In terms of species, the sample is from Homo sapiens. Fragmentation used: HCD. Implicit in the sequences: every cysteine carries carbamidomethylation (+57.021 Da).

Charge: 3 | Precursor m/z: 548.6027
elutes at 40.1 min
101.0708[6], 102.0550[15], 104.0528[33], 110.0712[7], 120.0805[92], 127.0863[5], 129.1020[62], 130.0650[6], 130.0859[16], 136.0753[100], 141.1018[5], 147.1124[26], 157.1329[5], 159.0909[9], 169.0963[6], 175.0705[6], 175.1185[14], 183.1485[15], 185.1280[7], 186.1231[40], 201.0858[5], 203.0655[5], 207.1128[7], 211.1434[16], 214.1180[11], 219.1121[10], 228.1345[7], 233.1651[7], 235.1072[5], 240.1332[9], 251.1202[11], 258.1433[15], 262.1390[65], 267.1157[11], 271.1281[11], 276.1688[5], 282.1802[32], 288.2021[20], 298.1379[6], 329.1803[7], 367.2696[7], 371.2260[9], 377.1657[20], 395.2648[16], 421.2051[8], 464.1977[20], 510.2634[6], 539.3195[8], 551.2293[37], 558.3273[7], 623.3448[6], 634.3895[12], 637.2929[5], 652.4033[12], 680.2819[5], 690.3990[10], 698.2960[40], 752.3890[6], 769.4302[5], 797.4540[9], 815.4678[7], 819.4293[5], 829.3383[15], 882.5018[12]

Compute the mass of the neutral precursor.
1642.786 Da, obtained as 3 × (m/z − 1.00728).

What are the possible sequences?
EKPLALYMFSSN(+0.98)DK (98%)

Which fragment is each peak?
y1 +K (147.11), y2 +D (262.14), y3 +N(+0.98) (377.17), y4 +S (464.20), y5 +S (551.23), y6 +F (698.30), y7 +M (829.34), b2 +EK (258.14), b5 +PLA (539.32), b6 +L (652.40), b7 +Y (815.47), y1-H2O (129.10), y1-NH3 (130.09), y5-H2O++ (267.12), y6-H2O (680.28), b2-H2O (240.13), b3-H2O++ (169.10), b6-H2O (634.39), b7-H2O (797.45), a1 (102.06), int. LA-CO (157.13), int. SS (175.07), int. PL-CO (183.15), int. LA (185.13), int. SN(+0.98) (203.07), int. FS-CO (207.11), int. PL (211.14), int. FS (235.11), int. PLA (282.18), int. PLAL (395.26), int. PLALY (558.33), imm(M) (104.05), imm(F) (120.08), imm(Y) (136.08)

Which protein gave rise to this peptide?
Aldehyde dehydrogenase, dimeric NADP-preferring (ALDH3A1, P30838), residues 359 to 372.